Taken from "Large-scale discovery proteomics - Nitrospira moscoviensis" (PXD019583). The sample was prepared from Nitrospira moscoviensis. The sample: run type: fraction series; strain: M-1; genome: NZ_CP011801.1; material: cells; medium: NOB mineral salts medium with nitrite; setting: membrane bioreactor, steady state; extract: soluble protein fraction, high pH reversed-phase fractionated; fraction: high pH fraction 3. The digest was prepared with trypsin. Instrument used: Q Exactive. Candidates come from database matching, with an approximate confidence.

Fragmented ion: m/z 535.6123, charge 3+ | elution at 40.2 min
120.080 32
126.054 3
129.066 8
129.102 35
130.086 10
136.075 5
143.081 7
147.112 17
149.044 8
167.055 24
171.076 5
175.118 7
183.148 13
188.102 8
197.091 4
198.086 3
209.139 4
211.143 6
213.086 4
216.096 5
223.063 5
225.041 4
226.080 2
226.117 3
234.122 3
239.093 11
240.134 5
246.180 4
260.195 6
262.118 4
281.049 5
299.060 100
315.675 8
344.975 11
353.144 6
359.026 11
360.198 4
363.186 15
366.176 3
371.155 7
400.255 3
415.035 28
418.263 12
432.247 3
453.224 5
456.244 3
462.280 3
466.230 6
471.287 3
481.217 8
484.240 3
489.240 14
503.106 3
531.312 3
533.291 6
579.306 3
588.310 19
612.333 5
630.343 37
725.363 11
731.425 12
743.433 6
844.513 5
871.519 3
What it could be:
1) NTQNFEKLPDGTIK, 99%
Chemical formula: C70H113N19O24
Mass error: -3.4 ppm
Intensity explained: 33%
Bond coverage: 8 of 13
From protein: DNA topoisomerase 1 (topA, A0A0K2G8P4)
Protein positions: 641-654
Observed mass: 1603.815 Da
Assigned peaks: 120.08 imm(F); 129.10 y(1)-H2O; 130.09 y(1)-NH3; 147.11 y(1); 188.10 a(2); 198.09 b(2)-H2O; 216.10 b(2); 260.20 y(2); 315.68 y(6)(2+); 371.16 int(PDGT); 400.26 y(4)-H2O; 418.26 y(4); 484.24 int(PDGTI); 533.29 y(5); 612.33 y(6)-H2O; 630.34 y(6); 743.43 y(7); 871.52 y(8)